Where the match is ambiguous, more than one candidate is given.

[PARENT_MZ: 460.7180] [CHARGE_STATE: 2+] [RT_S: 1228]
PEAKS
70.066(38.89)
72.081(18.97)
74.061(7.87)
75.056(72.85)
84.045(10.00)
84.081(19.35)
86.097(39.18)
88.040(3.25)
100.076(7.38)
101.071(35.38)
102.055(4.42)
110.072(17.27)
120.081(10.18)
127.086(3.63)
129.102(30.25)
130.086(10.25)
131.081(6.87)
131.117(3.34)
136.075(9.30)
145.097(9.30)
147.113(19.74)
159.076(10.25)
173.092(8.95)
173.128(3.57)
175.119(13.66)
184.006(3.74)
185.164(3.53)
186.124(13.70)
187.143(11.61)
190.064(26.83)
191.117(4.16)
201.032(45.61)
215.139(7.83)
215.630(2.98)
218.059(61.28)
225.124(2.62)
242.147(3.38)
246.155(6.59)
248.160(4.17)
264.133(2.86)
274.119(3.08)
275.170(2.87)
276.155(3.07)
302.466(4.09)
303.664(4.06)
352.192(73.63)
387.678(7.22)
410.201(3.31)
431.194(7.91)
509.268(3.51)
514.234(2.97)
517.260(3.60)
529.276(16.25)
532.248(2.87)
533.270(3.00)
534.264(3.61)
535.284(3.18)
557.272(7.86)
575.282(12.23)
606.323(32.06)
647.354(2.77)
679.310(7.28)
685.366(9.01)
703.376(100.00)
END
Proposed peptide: GC(cam)PPTNFK
P(correct): 99%
Other contenders: none
Formula: C40H61N11O12S
Theoretical neutral mass: 919.4222 Da
Precursor error: -0.8 ppm
Matched intensity: 49%
Bonds covered: 4 of 7
Source protein: Regucalcin (100113493, A0A7M7R298)
Location: 299-306
Taxon: Nasonia vitripennis
Order taken from the database: G1-C2, T5-F7
Ion assignments:
y6	703.376
y6++	352.192
b2	218.059
immonium P	70.066
y5	606.323
y1-H2O	129.102
a2	190.064
y1	147.113
immonium K-NH3	84.081
y1-NH3	130.086
immonium F	120.081
y6-H2O	685.366
immonium T	74.061
PPTNF internal	557.272
y5++	303.664
y4	509.268
PPTN internal	410.201

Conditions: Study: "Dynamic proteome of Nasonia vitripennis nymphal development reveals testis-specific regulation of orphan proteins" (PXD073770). Organism of origin: Nasonia vitripennis. Proteins were cut into peptides with trypsin. Recorded on Q Exactive HF.